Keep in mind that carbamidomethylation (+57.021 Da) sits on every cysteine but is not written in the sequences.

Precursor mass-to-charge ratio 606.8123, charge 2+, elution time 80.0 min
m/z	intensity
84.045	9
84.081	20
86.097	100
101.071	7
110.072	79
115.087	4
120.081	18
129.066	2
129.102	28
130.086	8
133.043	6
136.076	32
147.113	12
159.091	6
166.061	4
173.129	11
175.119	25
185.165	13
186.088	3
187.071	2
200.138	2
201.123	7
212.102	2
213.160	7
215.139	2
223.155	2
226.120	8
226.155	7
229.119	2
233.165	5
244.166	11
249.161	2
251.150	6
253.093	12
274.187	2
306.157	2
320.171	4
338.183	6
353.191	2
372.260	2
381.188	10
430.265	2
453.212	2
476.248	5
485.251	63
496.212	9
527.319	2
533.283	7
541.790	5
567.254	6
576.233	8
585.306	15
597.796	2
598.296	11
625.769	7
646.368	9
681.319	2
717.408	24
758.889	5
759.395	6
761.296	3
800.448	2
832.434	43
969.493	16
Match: (carb)-SIHDALCVVR (0.85)
Mass error: +1.6 ppm; Cleavages seen: 8 of 9; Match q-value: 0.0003; Measured neutral mass: 1211.610 Da; Order taken from the database: C7-V8
Peak identities: immonium L/I at 86.097; immonium H at 110.072; immonium C(cam) at 133.043; y_1 at 175.119; int(DA) at 187.071; int(IH-CO) at 223.155; b_2-H2O at 226.120; int(IH) at 251.150; int(HD) at 253.093; y_2 at 274.187; a_3 at 353.191; b_3 at 381.188; y_8-H2O²⁺ at 476.248; y_8²⁺ at 485.251; b_4 at 496.212; y_4 at 533.283; y_9²⁺ at 541.790; b_5 at 567.254; precursor-NH3²⁺ at 598.296; y_5 at 646.368; y_6 at 717.408; y_7 at 832.434; y_8 at 969.493

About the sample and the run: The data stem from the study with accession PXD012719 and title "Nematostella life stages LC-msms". Source organism: Nematostella vectensis. The protease used was trypsin. Tandem mass spectra were obtained on Q Exactive by means of HCD fragmentation.